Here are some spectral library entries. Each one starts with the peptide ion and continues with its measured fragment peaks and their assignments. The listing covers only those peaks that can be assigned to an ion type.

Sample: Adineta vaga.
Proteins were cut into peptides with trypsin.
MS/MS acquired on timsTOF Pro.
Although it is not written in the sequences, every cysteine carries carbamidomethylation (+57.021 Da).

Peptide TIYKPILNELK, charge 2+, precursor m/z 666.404
292.166 9 int(YK)
357.177 2 int(LNE)
371.231 2 y3-H2O
389.239 3 y3
438.272 3 int(PILN)
472.285 2 b8^2
503.288 11 y4
536.797 1 b9^2
567.314 17 int(PILNE)
603.352 2 b5
615.885 4 y10^2
616.365 11 y5
680.397 6 int(PILNEL)
698.414 3 b6-H2O
712.421 1 y6-NH3
716.443 4 b6
729.451 5 y6
808.495 4 y7-H2O
809.473 6 y7-NH3
826.504 100 y7
954.595 18 y8
1055.585 2 b9-NH3
1072.607 6 b9
1100.641 1 y9-NH3
1117.661 16 y9
1331.794 50 p
Confidence in the match: 99%

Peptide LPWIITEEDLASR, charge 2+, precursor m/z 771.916
256.144 1 int(PW-CO)
284.139 7 int(PW)
397.224 18 b3
446.273 4 y4
482.311 7 a4
510.308 20 b4
561.298 3 y5
595.395 5 a5
623.393 10 b5
658.333 2 y11-NH3^2
666.836 1 y11^2
690.348 4 y6
706.363 6 y12-H2O^2
715.368 20 y12^2
724.436 3 b6
801.375 1 y7-H2O
819.382 12 y7
903.414 2 y8-NH3
920.430 43 y8
1033.517 39 y9
1128.589 1 y10-H2O
1146.599 7 y10
1332.680 11 y11
1429.731 37 y12
1542.818 100 p
Confidence in the match: 99%

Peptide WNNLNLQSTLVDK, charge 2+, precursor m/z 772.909
262.141 6 y2
284.103 14 b2-NH3
301.130 19 b2
361.211 9 y3
398.146 9 b3-NH3
415.174 29 b3
474.294 9 y4
575.343 9 y5
625.273 17 b5-NH3
642.305 13 b5
662.373 36 y6
738.362 11 b6-NH3
763.905 3 p-H2O^2
790.431 42 y7
866.422 6 b7-NH3
883.444 5 b7
903.515 52 y8
1130.642 20 y10
1167.584 3 b10-NH3
1184.602 3 b10
1244.687 39 y11
1341.714 4 y12-NH3
1358.724 6 y12
1544.810 100 p
Confidence in the match: 99%

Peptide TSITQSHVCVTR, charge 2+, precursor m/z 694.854
284.160 2 b3-H2O
302.169 1 b3
385.211 2 b4-H2O
403.218 7 b4
429.721 1 y7^2
535.267 8 y4
592.309 2 y10-NH3^2
634.333 12 y5
644.325 9 y11^2
685.845 8 p-H2O^2
755.366 4 b7
771.394 11 y6
840.430 2 y7-H2O
841.398 2 y7-NH3
858.425 27 y7
969.457 1 y8-NH3
986.486 13 y8
1087.535 22 y9
1113.537 2 b10
1200.624 12 y10
1388.699 100 p
Confidence in the match: 99%